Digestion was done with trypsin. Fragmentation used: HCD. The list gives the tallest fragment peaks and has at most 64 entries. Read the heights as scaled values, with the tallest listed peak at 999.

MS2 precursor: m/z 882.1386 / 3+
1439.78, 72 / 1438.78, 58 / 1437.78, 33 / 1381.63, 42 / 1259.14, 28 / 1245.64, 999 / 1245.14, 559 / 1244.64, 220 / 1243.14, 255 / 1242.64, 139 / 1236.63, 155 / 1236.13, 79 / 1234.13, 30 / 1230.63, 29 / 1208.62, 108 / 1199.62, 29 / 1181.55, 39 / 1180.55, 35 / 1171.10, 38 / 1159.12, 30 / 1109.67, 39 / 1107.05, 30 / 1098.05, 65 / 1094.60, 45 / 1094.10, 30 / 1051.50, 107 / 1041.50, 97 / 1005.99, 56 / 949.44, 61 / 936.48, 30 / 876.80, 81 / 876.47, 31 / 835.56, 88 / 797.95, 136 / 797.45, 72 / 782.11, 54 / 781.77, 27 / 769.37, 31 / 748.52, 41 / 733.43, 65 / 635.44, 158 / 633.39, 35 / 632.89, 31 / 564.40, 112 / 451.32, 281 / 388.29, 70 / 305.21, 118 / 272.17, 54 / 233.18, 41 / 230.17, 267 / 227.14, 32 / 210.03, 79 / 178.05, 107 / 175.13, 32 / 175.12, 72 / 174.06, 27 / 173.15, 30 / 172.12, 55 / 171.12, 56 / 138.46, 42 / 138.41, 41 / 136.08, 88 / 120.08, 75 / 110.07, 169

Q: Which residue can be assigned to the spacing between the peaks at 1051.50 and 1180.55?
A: Taking the difference yields 129.05, in agreement with glutamate (E), residue mass 129.04.

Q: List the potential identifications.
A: (ac)-MESNK(tmtpro)DEAERC(cam)ISIALK(tmtpro)
Probability correct: 99%

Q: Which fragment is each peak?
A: 451.32 [y1]; 635.44 [y3]; 797.95 [y11^2+ isotope]; 305.21 [cleaved tag]; 564.40 [y2]; 1051.50 [b6]; 835.56 [y5]; 876.80 [prec-17^3+ isotope]; 797.45 [y11^2+]; 748.52 [y4]; 1181.55 [b7 isotope]; 1180.55 [b7]; 633.39 [y8^2+ isotope]; 876.47 [prec-17^3+]; 632.89 [y8^2+]; 936.48 [b5]; 174.06 [b1]

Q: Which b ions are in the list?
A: b1, b5, b6 and b7.

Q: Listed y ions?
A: y1, y2, y3, y4, y5, y8 and y11.

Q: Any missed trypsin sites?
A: The number of missed sites is 2: after K5 and R10.